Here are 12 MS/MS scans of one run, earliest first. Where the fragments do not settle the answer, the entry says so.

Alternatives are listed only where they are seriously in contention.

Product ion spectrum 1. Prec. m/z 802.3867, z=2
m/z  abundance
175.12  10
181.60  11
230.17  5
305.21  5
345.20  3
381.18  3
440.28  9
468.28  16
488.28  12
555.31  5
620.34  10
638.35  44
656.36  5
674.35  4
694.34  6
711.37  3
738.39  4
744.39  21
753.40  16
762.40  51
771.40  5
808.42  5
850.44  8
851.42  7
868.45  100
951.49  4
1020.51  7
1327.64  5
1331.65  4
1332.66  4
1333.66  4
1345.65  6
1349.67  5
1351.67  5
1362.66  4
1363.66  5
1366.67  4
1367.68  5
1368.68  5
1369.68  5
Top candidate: [+304.2071]-YST[+79.9663]PPGEALER
Probability correct: 0.99
Mods: a TMTpro tag on the N-terminus and phosphorylation on T3
Elemental formula: C61[13C]7H108N15[15N]2O25P
Observed mass: 1602.759 Da
Fragment matches: 175.12 (y1); 305.21 (tag ion); 381.18 (internal PPGE); 440.28 (a1); 468.28 (b1); 488.28 (y4); 555.31 (b2); 638.35 (b3-H3PO4); 674.35 (y6); 753.40 (parent-H3PO4++); 771.40 (y7); 850.44 (y8-H2O); 851.42 (y8-NH3); 868.45 (y8); 951.49 (y9-H3PO4)

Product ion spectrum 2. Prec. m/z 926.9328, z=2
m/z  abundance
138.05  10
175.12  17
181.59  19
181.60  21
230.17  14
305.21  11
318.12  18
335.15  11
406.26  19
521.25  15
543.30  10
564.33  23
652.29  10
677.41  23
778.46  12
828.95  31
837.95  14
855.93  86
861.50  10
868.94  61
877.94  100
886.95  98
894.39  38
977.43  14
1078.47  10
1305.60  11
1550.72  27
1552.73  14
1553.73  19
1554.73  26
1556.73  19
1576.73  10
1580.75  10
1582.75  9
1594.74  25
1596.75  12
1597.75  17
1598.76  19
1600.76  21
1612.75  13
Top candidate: [+304.2071]-TGTLTT[+79.9663]NQMSVC[+57.0215]R
Probability correct: 0.99
Mods: a TMTpro tag on the N-terminus, phosphorylation on T6 and carbamidomethylation on C12
Elemental formula: C65[13C]7H127N20[15N]2O28PS2
Observed mass: 1851.851 Da
Fragment matches: 175.12 (y1); 305.21 (tag ion); 318.12 (y2-NH3); 335.15 (y2); 406.26 (b1); 521.25 (y4); 564.33 (b3); 652.29 (y5); 677.41 (b4); 778.46 (b5); 861.50 (b6-H3PO4); 877.94 (parent-H3PO4++); 894.39 (y7); 977.43 (y8-H3PO4); 1078.47 (y9-H3PO4)

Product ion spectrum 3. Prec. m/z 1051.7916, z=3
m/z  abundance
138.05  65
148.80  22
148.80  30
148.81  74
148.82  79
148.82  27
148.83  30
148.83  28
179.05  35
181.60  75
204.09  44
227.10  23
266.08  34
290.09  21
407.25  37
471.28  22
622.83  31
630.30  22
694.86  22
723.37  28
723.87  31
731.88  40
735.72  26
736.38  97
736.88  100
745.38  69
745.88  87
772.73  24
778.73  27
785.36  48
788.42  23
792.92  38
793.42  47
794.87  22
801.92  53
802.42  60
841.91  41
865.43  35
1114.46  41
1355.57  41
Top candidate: [+304.2071]-SRTLSQS[+79.9663]S[+79.9663]ESGTLPSGPPGHTMEVSC[+57.0215]
Probability correct: 0.05
Not ruled out: [+304.2071]-SRTLS[+79.9663]QSS[+79.9663]ESGTLPSGPPGHTMEVSC[+57.0215] - 0.05; [+304.2071]-SRTLS[+79.9663]QS[+79.9663]SESGTLPSGPPGHTMEVSC[+57.0215] - 0.05; [+304.2071]-SRTLSQS[+79.9663]SES[+79.9663]GTLPSGPPGHTMEVSC[+57.0215] - 0.05
Positional isomers that this scan does not fully resolve.
Observed mass: 3152.353 Da
Fragment matches, taking the likeliest candidate: 179.05 (y1); 266.08 (y2); 1114.46 (y10); 1355.57 (y13)

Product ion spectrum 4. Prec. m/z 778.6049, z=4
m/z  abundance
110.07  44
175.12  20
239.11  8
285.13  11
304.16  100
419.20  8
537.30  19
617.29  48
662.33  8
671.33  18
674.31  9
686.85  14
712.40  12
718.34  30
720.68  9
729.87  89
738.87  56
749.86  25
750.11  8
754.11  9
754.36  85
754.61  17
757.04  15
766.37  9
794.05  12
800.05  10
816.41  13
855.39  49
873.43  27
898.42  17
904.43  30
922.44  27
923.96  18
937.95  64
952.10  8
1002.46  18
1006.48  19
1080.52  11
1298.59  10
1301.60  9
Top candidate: [+304.2071]-NLS[+79.9663]ELEREDSTANEHFHTPTDER
Probability correct: 0.98
Mods: a TMTpro tag on the N-terminus and phosphorylation on S3
Elemental formula: C120[13C]7H197N36[15N]2O51P
Observed mass: 3110.390 Da
Fragment matches: 110.07 (Imm-H); 175.12 (y1); 239.11 (internal HT); 285.13 (internal HF); 304.16 (y2); 617.29 (y5); 686.85 (b9-H3PO4++); 718.34 (y6); 754.11 (parent-H3PO4++++); 816.41 (b12-H3PO4++); 855.39 (y7); 873.43 (b13-H3PO4++); 937.95 (b14-H3PO4++); 1002.46 (y8); 1006.48 (b15-H3PO4++)

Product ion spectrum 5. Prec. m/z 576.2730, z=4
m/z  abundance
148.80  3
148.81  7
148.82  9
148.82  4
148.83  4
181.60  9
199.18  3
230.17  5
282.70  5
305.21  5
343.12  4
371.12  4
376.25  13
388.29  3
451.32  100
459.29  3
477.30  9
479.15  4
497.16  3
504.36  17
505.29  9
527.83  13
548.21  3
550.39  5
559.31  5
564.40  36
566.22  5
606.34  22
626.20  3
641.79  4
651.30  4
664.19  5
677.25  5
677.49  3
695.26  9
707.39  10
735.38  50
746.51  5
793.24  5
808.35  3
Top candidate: [+304.2071]-ATEEPS[+79.9663]GTGS[+79.9663]DELIK[+304.2071]
Probability correct: 0.45
Not ruled out: [+304.2071]-ATEEPS[+79.9663]GT[+79.9663]GSDELIK[+304.2071] - 0.30; [+304.2071]-ATEEPSGT[+79.9663]GS[+79.9663]DELIK[+304.2071] - 0.25
Positional isomers that this scan does not fully resolve.
Protein: Caveolae-associated protein 1 (Cavin1, O54724)
Observed mass: 2301.063 Da
Fragment matches, taking the likeliest candidate: 282.70 (y2++); 305.21 (tag ion); 376.25 (b1); 451.32 (y1); 459.29 (b2-H2O); 477.30 (b2); 564.40 (y2); 606.34 (b3); 677.49 (y3); 707.39 (a4); 735.38 (b4)

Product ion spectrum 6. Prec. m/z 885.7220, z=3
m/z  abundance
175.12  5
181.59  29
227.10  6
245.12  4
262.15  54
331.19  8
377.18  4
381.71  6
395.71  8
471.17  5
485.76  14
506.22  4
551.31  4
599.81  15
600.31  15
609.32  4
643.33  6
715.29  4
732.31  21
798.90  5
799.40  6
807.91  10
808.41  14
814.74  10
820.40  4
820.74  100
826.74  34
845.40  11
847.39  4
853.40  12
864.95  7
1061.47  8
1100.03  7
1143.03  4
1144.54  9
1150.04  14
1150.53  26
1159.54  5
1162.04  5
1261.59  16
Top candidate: [+304.2071]-MS[+79.9663]REPT[+79.9663]LDSISELPEEDSR
Probability correct: 0.90
Not ruled out: [+304.2071]-MS[+79.9663]REPTLDS[+79.9663]ISELPEEDSR - 0.05
Positional isomers that this scan does not fully resolve.
Mods: a TMTpro tag on the N-terminus, phosphorylation on S2 and phosphorylation on T6
Elemental formula: C97[13C]7H174N26[15N]2O46P2S
Protein: Obscurin (Obscn, A2AAJ9)
Observed mass: 2654.144 Da
Fragment matches, taking the likeliest candidate: 175.12 (y1); 245.12 (y2-NH3); 262.15 (y2); 331.19 (b3-H3PO4++); 377.18 (y3); 395.71 (b4-H3PO4++); 471.17 (internal PEED); 506.22 (y4); 715.29 (y6-NH3); 732.31 (y6); 845.40 (y7); 1061.47 (y9); 1261.59 (y11)

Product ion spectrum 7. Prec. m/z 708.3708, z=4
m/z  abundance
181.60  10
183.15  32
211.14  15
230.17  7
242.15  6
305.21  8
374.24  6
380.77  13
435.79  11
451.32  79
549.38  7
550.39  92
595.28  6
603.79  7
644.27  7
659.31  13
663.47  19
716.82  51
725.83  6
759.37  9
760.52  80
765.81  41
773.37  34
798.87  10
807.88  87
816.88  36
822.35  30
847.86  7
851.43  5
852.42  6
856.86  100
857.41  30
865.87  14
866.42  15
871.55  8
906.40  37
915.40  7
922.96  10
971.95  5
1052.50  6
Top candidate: [+304.2071]-S[+79.9663]TSSAMGGSHQDLSVIQPIVK[+304.2071]
Probability correct: 0.55
Not ruled out: [+304.2071]-STS[+79.9663]SAMGGSHQDLSVIQPIVK[+304.2071] - 0.20; [+304.2071]-STSS[+79.9663]AMGGSHQDLSVIQPIVK[+304.2071] - 0.15; [+304.2071]-ST[+79.9663]SSAMGGSHQDLSVIQPIVK[+304.2071] - 0.10
Positional isomers that this scan does not fully resolve.
Protein: Rab-3A-interacting protein (Rab3ip, Q68EF0)
Observed mass: 2829.454 Da
Fragment matches, taking the likeliest candidate: 183.15 (internal PI-CO); 211.14 (internal PI); 242.15 (internal IQ); 305.21 (tag ion); 380.77 (y4++); 451.32 (y1); 550.39 (y2); 595.28 (b10-H3PO4++); 644.27 (b10++); 659.31 (b11-H3PO4++); 663.47 (y3); 716.82 (b12-H3PO4++); 760.52 (y4); 765.81 (b12++); 773.37 (b13-H3PO4++); 816.88 (b14-H3PO4++); 822.35 (b13++); 851.43 (b6-H3PO4); 856.86 (b14-H2O++); 865.87 (b14++); 866.42 (b15-H3PO4++); 871.55 (y5-NH3); 906.40 (b15-H2O++); 915.40 (b15++); 922.96 (b16-H3PO4++); 971.95 (b16++); 1052.50 (b9-H3PO4)

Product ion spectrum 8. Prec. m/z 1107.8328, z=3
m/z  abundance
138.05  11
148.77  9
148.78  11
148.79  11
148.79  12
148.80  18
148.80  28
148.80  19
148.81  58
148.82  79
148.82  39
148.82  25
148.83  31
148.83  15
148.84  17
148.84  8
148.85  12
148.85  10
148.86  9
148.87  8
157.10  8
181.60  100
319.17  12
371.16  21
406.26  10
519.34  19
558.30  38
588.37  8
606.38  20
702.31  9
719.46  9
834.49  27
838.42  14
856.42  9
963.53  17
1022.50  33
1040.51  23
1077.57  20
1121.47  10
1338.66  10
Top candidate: [+304.2071]-TISIDENMEPS[+79.9663]PTGDFYPSPNSPAAGSR
Probability correct: 0.45
Not ruled out: [+304.2071]-TISIDENMEPSPTGDFYPSPNS[+79.9663]PAAGSR - 0.15; [+304.2071]-TISIDENMEPSPTGDFY[+79.9663]PSPNSPAAGSR - 0.15; [+304.2071]-TISIDENMEPSPTGDFYPS[+79.9663]PNSPAAGSR - 0.10
Positional isomers that this scan does not fully resolve.
Observed mass: 3320.477 Da
Fragment matches, taking the likeliest candidate: 319.17 (y3); 371.16 (internal PTGD); 406.26 (b1); 519.34 (b2); 558.30 (y6); 588.37 (b3-H2O); 606.38 (b3); 719.46 (b4); 834.49 (b5); 838.42 (y9-H2O); 856.42 (y9); 963.53 (b6); 1022.50 (y11-H2O); 1040.51 (y11); 1077.57 (b7)

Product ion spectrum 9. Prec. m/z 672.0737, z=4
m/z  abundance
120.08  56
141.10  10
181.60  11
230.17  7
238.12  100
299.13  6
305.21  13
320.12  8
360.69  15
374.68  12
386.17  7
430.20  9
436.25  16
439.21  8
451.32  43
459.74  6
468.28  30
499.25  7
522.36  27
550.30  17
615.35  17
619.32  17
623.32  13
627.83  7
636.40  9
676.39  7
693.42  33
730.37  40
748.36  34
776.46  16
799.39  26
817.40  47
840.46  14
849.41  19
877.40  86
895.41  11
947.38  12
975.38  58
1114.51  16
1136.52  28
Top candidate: [+304.2071]-YFDSFGDLS[+79.9663]SASAIM[+15.9949]GNAK[+304.2071]
Probability correct: 0.35
Not ruled out: [+304.2071]-YFDSFGDLSS[+79.9663]ASAIM[+15.9949]GNAK[+304.2071] - 0.30; [+304.2071]-YFDSFGDLSSAS[+79.9663]AIM[+15.9949]GNAK[+304.2071] - 0.30
Positional isomers that this scan does not fully resolve.
Observed mass: 2684.266 Da
Fragment matches, taking the likeliest candidate: 120.08 (Imm-F); 305.21 (tag ion); 320.12 (internal FGD); 451.32 (y1); 468.28 (b1); 522.36 (y2); 615.35 (b2); 636.40 (y3); 676.39 (y4-NH3); 693.42 (y4); 730.37 (b3); 776.46 (y5-CH4SO); 799.39 (b4-H2O); 817.40 (b4); 840.46 (y5); 1136.52 (b7)

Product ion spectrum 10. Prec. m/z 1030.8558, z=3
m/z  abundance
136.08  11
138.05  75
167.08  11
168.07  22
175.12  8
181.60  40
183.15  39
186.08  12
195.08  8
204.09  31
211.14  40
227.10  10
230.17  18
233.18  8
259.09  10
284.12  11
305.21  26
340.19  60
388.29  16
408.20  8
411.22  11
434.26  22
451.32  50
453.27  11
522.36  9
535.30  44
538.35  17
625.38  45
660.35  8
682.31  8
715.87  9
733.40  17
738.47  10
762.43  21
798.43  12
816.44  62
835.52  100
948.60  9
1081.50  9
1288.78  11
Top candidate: [+304.2071]-ETPTT[+79.9663]PS[+79.9663]PEGVTAAPLEIPISSK[+304.2071]
Probability correct: 0.85
Mods: a TMTpro tag on the N-terminus, phosphorylation on T5, phosphorylation on S7 and a TMTpro tag on K23
Elemental formula: C118[13C]14H220N26[15N]4O49P2
Protein: Nascent polypeptide-associated complex subunit alpha, muscle-specific form (Naca, P70670)
Observed mass: 3089.546 Da
Fragment matches: 284.12 (internal PEG); 305.21 (tag ion); 340.19 (internal PLE); 411.22 (internal APLE); 434.26 (b1); 451.32 (y1); 453.27 (internal PLEI); 535.30 (b2); 538.35 (y2); 625.38 (y3); 733.40 (b4); 738.47 (y4); 816.44 (b5-H3PO4); 835.52 (y5); 948.60 (y6)

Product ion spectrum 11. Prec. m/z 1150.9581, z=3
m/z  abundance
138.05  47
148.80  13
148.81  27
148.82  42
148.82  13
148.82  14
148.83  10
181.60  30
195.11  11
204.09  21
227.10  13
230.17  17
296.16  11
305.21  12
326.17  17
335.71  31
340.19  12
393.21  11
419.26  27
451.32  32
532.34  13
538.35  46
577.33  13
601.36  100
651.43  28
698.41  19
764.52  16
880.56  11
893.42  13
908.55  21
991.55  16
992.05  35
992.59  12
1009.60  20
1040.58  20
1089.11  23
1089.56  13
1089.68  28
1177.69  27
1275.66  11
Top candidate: [+304.2071]-NLS[+79.9663]PPLTPAPPPPTPLEEEPEVLLSK[+304.2071]
Probability correct: 0.99
Mods: a TMTpro tag on the N-terminus, phosphorylation on S3 and a TMTpro tag on K26
Elemental formula: C143[13C]14H255N30[15N]4O49P
Protein: Rho GTPase-activating protein 31 (Arhgap31, A6X8Z5)
Observed mass: 3449.852 Da
Fragment matches: 195.11 (internal PP); 227.10 (internal EP); 296.16 (internal PPT); 305.21 (tag ion); 326.17 (internal PEV); 340.19 (internal PLE); 393.21 (internal PPPT); 419.26 (b1); 451.32 (y1); 532.34 (b2); 538.35 (y2); 577.33 (internal PPLTPA); 601.36 (b3-H3PO4); 651.43 (y3); 698.41 (b4-H3PO4); 764.52 (y4); 908.55 (b6-H3PO4); 991.55 (y15++); 992.05 (y15++ isotope); 1009.60 (b7-H3PO4); 1089.56 (b7-H2O); 1089.68 (y7); 1177.69 (b9-H3PO4); 1275.66 (b9)

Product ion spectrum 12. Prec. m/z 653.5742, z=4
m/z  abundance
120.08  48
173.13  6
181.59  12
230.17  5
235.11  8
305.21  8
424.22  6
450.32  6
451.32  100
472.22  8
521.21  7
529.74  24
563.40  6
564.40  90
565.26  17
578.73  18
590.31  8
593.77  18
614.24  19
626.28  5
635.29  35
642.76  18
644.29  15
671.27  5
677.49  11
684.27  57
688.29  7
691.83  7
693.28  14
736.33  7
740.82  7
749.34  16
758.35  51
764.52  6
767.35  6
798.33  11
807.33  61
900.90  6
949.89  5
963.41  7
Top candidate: [+304.2071]-T[+79.9663]SDSHEDAGTLDFSSLLK[+304.2071]
Probability correct: 0.65
Not ruled out: [+304.2071]-TS[+79.9663]DSHEDAGTLDFSSLLK[+304.2071] - 0.30; [+304.2071]-TSDS[+79.9663]HEDAGTLDFSSLLK[+304.2071] - 0.05
Positional isomers that this scan does not fully resolve.
Protein: Myosin-binding protein C, cardiac-type (Mybpc3, Q3UIK0)
Observed mass: 2610.268 Da
Fragment matches, taking the likeliest candidate: 120.08 (Imm-F); 235.11 (internal FS); 305.21 (tag ion); 451.32 (y1); 472.22 (b6-H3PO4++); 521.21 (b6++); 529.74 (b7-H3PO4++); 564.40 (y2); 565.26 (b8-H3PO4++); 578.73 (b7++); 590.31 (b3-H3PO4); 593.77 (b9-H3PO4++); 614.24 (b8++); 642.76 (b9++); 644.29 (b10-H3PO4++); 677.49 (y3); 684.27 (b10-H2O++); 688.29 (b3); 693.28 (b10++); 740.82 (b11-H2O++); 758.35 (b12-H3PO4++); 764.52 (y4); 798.33 (b12-H2O++); 807.33 (b12++)

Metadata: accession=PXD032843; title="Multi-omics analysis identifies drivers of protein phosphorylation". The sample is from Mus musculus. Recorded for this sample: strain: Collaborative Cross strains (mixed in multiplex); material: heart; treatment: fasted 6 hours; extract: Fe-NTA phosphopeptide enrichment; multiplexed samples: male and female mice of 58 Collaborative Cross strains plus pooled reference. Proteins were proteolysed with trypsin. Fragment ions were generated by HCD.